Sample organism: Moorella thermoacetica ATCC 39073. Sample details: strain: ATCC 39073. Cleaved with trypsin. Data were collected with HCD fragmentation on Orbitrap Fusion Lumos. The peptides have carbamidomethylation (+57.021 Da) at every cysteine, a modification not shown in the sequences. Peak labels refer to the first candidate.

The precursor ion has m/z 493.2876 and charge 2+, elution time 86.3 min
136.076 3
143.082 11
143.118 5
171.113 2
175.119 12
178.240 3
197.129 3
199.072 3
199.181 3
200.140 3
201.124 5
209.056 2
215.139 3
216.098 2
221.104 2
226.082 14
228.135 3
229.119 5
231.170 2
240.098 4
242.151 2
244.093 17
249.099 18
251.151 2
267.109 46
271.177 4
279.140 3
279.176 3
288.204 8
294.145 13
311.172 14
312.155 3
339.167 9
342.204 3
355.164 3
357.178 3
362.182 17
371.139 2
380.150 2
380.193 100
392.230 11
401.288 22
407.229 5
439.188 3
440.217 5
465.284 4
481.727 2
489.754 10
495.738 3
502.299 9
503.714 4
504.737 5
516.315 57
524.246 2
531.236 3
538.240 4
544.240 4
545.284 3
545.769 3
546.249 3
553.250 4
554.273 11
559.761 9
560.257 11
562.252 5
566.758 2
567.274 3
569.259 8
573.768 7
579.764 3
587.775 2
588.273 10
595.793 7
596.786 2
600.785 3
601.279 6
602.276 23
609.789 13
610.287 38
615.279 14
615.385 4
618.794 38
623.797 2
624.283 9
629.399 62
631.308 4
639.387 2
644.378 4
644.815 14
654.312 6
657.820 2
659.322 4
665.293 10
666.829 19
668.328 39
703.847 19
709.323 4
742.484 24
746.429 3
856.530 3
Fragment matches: 175.12 y1 | 288.20 y2 | 401.29 y3 | 516.32 y4 | 629.40 y5 | 742.48 y6 | 856.53 y7 | 244.09 b2 | 357.18 b3 | 271.18 y2-NH3 | 226.08 b2-H2O | 339.17 b3-H2O | 567.27 b5-H2O | 216.10 a2 | 342.20 internal ILD
Best hit: ENILDIIR, 99%
Molecular formula: C43H76N12O14 | Observed mass: 984.561 Da